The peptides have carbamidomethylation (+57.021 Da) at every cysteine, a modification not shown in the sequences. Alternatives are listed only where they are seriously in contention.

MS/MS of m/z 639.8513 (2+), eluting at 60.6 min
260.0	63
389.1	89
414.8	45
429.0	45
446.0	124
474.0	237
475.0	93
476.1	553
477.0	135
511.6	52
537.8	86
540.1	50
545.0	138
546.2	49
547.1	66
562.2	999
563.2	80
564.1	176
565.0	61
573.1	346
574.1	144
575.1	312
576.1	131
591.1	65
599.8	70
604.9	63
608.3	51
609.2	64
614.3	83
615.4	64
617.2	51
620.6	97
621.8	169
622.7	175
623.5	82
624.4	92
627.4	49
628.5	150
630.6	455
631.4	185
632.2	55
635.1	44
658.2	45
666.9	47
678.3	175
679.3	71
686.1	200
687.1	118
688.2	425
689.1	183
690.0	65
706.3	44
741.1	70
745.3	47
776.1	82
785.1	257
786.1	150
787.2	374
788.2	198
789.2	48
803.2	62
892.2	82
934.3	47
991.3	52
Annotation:
389.1 y3
476.1 y4
575.1 y5
688.2 y6
787.2 y7
934.3 y8
591.1 b6
803.2 b8
474.0 b5-H2O
573.1 b6-H2O
686.1 b7-H2O
785.1 b8-H2O
630.6 parent-H2O++
475.0 b5-H2O 13C
477.0 y4 13C
574.1 b6-H2O 13C
576.1 y5 13C
687.1 b7-H2O 13C
689.1 y6 13C
786.1 b8-H2O 13C
788.2 y7 13C
Putative IDs:
1) EGTGFVLVSELK (confidence 99%)
Mods: none | Monoisotopic mass: 1277.6867 Da | Error: +1.0 ppm | Backbone bonds with an ion: 6 of 11 | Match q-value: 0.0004 | Order not shown by the fragments: E1-G4, E10-K12

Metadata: Enzymatic digestion was performed using trypsin. Precursor fragmentation: CID. Fragment tolerance: 0.5 m/z.